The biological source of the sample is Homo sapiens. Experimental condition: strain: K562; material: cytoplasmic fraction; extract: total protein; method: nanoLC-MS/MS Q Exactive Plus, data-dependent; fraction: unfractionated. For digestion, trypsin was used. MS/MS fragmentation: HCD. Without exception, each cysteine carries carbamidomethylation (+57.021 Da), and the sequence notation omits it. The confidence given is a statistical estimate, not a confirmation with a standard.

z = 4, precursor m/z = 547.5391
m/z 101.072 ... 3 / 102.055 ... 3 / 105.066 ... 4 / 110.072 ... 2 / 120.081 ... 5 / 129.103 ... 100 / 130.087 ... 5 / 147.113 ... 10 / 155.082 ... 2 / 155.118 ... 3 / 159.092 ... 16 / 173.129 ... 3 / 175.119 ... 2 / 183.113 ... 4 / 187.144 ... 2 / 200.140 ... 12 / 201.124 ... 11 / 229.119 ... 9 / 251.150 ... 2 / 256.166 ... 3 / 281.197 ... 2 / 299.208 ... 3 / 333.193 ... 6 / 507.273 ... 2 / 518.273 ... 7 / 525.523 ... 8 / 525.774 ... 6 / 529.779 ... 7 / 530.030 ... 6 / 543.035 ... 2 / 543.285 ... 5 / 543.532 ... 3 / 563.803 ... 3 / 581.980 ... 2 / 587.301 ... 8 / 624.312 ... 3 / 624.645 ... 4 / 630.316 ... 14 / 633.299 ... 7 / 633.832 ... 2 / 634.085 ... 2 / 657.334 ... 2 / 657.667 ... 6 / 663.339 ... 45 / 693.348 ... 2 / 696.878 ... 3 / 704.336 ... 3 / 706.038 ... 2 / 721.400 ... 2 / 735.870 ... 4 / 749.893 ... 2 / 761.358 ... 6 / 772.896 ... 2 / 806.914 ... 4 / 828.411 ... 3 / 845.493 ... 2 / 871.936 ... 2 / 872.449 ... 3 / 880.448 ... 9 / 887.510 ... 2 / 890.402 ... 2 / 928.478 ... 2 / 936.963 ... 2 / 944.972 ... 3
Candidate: AKVEFNIRKPNEGADGQWK (confidence 99%)
Precursor mass error: +1.8 ppm; Protein: SERPINE1 mRNA-binding protein 1 (SERBP1, Q8NC51); Residues: 302-320; Organism: Homo sapiens; Neutral mass: 2186.127 Da; Order not shown by the fragments: R8-N11, G16-Q17
Peaks accounted for: 101.072 = immonium Q, 102.055 = immonium E, 120.081 = immonium F, 129.103 = y1-H2O, 130.087 = y1-NH3, 147.113 = y1, 159.092 = immonium W, 183.113 = b2-NH3, 200.140 = b2, 201.124 = int. VE-CO, 229.119 = int. VE, 281.197 = b3-H2O, 299.208 = b3, 333.193 = y2, 518.273 = y4, 529.779 = y18⁴⁺, 530.030 = y18⁴⁺ iso1, 543.035 = p-H2O⁴⁺, 543.285 = p-NH3⁴⁺, 543.532 = p-NH3⁴⁺ iso1, 587.301 = y15³⁺, 630.316 = y16³⁺, 633.299 = y5, 663.339 = y17³⁺, 693.348 = y12²⁺, 704.336 = y6, 706.038 = y18³⁺, 749.893 = y13²⁺, 761.358 = y7, 806.914 = y14²⁺, 871.936 = y15-NH3²⁺, 880.448 = y15²⁺, 890.402 = y8, 944.972 = y16²⁺